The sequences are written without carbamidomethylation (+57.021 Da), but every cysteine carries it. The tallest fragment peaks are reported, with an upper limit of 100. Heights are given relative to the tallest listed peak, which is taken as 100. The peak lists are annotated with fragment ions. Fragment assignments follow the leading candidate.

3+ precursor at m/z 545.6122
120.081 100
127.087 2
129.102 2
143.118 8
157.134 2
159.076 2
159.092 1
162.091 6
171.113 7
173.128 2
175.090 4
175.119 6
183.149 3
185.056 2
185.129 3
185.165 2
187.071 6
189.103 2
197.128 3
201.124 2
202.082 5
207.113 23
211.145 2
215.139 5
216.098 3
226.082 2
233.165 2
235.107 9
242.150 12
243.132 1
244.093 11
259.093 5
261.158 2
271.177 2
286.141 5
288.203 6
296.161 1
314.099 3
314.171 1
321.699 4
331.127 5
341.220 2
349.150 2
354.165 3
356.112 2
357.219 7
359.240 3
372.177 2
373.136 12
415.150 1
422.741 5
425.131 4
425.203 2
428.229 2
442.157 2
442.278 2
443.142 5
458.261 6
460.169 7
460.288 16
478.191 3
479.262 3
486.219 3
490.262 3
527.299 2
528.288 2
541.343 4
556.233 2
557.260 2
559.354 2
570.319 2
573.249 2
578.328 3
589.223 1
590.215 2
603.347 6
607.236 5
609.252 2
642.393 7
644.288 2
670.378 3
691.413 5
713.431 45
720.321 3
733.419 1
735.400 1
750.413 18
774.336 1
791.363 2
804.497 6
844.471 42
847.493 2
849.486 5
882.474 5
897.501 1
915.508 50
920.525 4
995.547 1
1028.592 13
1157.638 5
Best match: unidentified

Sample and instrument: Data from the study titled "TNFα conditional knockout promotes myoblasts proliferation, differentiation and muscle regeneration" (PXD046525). The sample is from Mus musculus. Experimental condition: material: primary myoblasts; genotype: floxed control (Tnf flox); time: 2 days differentiation; extract: nuclear protein fraction. The proteins underwent trypsin digestion. Fragment spectra were generated by HCD and measured on Orbitrap Exploris 480.